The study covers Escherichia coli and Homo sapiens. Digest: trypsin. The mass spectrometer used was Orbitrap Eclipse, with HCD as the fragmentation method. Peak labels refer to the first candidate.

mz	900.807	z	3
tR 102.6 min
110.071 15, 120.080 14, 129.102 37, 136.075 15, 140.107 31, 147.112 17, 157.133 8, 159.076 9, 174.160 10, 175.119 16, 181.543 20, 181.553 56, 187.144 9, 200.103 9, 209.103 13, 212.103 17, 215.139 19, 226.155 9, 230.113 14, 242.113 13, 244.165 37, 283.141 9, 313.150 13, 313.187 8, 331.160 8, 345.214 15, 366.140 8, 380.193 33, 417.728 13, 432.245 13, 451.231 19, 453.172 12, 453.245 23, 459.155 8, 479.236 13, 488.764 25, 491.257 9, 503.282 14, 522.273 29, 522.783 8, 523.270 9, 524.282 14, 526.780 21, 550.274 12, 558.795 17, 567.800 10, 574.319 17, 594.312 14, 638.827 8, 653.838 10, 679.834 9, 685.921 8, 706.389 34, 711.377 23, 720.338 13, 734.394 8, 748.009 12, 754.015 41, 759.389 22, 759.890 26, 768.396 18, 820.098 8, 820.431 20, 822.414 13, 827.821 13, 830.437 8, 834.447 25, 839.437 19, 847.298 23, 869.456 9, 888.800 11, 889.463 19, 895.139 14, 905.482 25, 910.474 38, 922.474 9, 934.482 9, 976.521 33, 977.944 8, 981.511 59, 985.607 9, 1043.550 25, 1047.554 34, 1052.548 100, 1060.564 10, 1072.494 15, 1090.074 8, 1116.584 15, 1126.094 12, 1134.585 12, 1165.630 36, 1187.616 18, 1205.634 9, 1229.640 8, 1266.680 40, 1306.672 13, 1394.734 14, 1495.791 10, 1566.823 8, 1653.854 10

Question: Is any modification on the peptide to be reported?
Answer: Yes, record propionylation on K6.

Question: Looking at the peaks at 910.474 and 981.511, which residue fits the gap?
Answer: Peak-to-peak difference 71.037; matches alanine (A), residue mass 71.037.

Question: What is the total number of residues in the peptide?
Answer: The peptide has 27 residues.

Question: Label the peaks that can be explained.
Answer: {"147.112": "y1 +K", "244.165": "y2 +P", "345.214": "y3 +T", "432.245": "y4 +S", "503.282": "y5 +A", "574.319": "y6 +A", "711.377": "y7 +H", "839.437": "y8 +Q", "910.474": "y9 +A", "981.511": "y10 +A", "491.257": "y10 2+", "1052.548": "y11 +A", "526.780": "y11 2+", "1165.630": "y12 +I", "1266.680": "y13 +T", "1394.734": "y14 +Q", "1495.791": "y15 +T", "1566.823": "y16 +A", "1653.854": "y17 +S", "1090.074": "y22 2+", "1229.640": "y25 2+ +HAA", "820.098": "y25 3+", "380.193": "b3 +LEH", "451.231": "b4 +A", "706.389": "b6 +AK[Propionyl]", "834.447": "b7 +Q", "417.728": "b7 2+", "905.482": "b8 +A", "453.245": "b8 2+", "976.521": "b9 +A", "488.764": "b9 2+", "1047.554": "b10 +A", "524.282": "b10 2+", "1134.585": "b11 +S", "567.800": "b11 2+", "1205.634": "b12 +A", "1306.672": "b13 +T", "653.838": "b13 2+", "768.396": "b15 2+ +QT", "129.102": "y1-H2O", "226.155": "y2-H2O", "822.414": "y8-NH3", "889.463": "y19-H2O 2+", "1116.584": "b11-H2O", "558.795": "b11-H2O 2+", "1187.616": "b12-H2O", "594.312": "b12-H2O 2+", "759.389": "b15-H2O 2+", "215.139": "a2", "895.139": "p-NH3 3+", "159.076": "AS internal", "200.103": "QA internal", "209.103": "HA internal", "212.103": "TQ-H2O internal", "230.113": "TQ internal", "313.150": "TQT-H2O internal", "313.187": "K[Propionyl]Q internal", "331.160": "TQT internal", "110.071": "imm(H)", "759.890": "b15-H2O 2+ M+1", "820.431": "y25 3+ M+1"}

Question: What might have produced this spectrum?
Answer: LEHAAK[Propionyl]QAAASATQTIAAAQHAASTPK
P(correct): 90%